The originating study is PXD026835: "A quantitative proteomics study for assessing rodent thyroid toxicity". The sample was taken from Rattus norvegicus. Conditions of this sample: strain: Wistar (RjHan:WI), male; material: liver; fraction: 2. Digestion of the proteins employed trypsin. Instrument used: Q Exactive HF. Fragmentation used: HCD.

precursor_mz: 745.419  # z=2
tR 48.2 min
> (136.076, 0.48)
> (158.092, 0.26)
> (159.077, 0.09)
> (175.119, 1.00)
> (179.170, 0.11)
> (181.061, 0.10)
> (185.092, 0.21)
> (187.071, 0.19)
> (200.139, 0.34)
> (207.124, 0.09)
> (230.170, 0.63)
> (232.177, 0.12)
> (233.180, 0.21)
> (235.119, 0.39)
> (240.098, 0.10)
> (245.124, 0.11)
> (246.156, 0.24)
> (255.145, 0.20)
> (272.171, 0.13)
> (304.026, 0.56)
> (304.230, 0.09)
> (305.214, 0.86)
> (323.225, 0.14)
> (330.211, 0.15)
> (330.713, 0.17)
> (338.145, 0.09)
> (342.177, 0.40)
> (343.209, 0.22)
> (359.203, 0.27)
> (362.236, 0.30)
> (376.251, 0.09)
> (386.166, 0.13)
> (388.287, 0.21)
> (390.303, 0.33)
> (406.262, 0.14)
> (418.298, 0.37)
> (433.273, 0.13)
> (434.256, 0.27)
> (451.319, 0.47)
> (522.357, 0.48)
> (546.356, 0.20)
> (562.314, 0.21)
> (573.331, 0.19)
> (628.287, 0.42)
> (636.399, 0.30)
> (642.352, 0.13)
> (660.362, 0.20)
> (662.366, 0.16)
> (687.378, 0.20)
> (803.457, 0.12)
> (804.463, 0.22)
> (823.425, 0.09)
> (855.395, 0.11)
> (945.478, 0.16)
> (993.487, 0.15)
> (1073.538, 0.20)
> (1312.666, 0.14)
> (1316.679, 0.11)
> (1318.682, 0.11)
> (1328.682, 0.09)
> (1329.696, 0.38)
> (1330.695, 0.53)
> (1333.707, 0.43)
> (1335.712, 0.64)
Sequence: (+304.21)-IQAGEISQPSR 0.99
PTMs: a TMTpro tag on the N-terminus
Intensity explained: 25%
Bond coverage: 5 of 10
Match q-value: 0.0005
Taxon: Rattus norvegicus
Stretches of unproven order: A3-E5, I6-Q8, P9-S10
Matched peaks:
175.119: y1
305.214: cleaved tag
342.177: y3-NH3
418.298: b1
390.303: a1
359.203: y3
158.092: y1-NH3
687.378: y6
546.356: b2
803.457: b5
245.124: y2-NH3